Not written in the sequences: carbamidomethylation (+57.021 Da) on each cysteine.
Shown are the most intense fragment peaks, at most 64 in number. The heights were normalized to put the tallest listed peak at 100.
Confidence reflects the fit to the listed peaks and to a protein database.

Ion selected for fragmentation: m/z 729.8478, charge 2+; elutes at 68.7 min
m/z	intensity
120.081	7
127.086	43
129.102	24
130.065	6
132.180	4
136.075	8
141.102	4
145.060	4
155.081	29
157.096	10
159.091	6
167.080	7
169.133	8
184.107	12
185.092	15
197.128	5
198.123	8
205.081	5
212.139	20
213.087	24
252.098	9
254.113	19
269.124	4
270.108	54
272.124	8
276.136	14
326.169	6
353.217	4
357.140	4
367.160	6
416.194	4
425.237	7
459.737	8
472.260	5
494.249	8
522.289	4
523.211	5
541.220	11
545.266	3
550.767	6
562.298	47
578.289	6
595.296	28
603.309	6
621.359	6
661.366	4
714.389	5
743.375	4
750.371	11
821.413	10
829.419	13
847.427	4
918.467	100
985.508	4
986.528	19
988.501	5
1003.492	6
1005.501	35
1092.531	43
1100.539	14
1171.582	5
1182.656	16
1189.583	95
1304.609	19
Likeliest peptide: GPDPSSPAFRIEDA
ID confidence: 99%
Runners-up: none close
Modifications: none
Molecular formula: C63H95N17O23
Theoretical neutral mass: 1457.6787 Da
Intensity explained: 66%
Backbone bonds with an ion: 9 of 13
Protein match: Thrombospondin-1 (THBS1, P07996)
Residues: 51-64
Residues whose order the peaks leave open: G1-P2, R10-E12, D13-A14
Peaks accounted for: imm. F 120.081 | a2+ 127.086 | b2+ 155.081 | PS-CO internal 157.096 | PS-H2O internal 167.080 | PS internal 185.092 | y2+ 205.081 | PD internal 213.087 | b3-H2O+ 252.098 | PSS-H2O internal 254.113 | b3+ 270.108 | PSS internal 272.124 | b4+ 367.160 | y8++ 459.737 | y9-H2O++ 494.249 | b6-H2O+ 523.211 | b6+ 541.220 | y11++ 595.296 | y5+ 603.309 | PAFRIE internal 714.389 | y6+ 750.371 | y7+ 821.413 | y8+ 918.467 | y9+ 1005.501 | y10+ 1092.531 | y11-H2O+ 1171.582 | y11+ 1189.583 | y12+ 1304.609

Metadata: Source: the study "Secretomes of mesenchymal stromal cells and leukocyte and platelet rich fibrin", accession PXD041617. The sample was sourced from Homo sapiens. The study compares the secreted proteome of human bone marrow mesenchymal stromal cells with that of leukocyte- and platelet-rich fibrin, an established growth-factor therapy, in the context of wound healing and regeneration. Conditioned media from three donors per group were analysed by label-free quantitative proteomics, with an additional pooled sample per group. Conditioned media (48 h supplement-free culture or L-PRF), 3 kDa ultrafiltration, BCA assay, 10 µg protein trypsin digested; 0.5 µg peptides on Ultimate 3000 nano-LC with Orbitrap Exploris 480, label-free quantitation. Experimental condition: material: L-PRF conditioned medium; extract: conditioned medium, 3 kDa ultrafiltration. Digested with trypsin. Fragmentation: HCD.